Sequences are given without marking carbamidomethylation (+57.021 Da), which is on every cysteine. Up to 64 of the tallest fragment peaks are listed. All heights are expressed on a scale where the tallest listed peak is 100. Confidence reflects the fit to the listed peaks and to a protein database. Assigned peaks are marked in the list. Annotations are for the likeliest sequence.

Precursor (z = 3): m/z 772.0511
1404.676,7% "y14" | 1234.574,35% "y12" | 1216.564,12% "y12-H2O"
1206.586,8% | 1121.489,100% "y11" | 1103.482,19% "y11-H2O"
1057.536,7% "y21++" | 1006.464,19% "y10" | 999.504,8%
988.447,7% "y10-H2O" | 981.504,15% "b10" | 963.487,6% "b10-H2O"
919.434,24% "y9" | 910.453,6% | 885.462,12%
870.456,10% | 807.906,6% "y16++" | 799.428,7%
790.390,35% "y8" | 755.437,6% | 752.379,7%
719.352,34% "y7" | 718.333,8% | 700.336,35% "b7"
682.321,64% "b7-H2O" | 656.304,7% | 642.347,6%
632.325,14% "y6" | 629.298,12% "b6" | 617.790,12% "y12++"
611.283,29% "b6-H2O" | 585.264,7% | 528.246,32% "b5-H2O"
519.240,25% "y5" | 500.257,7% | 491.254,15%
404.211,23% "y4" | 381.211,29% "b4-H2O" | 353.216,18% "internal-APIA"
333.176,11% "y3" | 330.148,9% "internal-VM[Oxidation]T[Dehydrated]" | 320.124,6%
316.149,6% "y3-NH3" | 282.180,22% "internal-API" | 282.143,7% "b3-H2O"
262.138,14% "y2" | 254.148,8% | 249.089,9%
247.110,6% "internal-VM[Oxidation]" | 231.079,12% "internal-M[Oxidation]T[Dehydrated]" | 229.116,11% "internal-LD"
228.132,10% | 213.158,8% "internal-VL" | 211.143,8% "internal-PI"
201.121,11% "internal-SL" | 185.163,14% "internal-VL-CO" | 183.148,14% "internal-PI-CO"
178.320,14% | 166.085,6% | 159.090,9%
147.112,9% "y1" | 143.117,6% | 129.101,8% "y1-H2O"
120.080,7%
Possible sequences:
  EAVVM[Oxidation]T[Dehydrated]APIAVLDSEASLDAADK: 70%
  E[Dehydrated]AVVM[Oxidation]TAPIAVLDSEASLDAADK: 20%
Positional isomers that this scan does not fully resolve.

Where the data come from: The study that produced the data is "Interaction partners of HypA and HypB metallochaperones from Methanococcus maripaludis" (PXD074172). Source species: Methanococcus maripaludis. Conditions of this sample: material: Strep-Tactin affinity-purified protein complexes. Protease: trypsin. What were the spectra measured on? Orbitrap Fusion Lumos.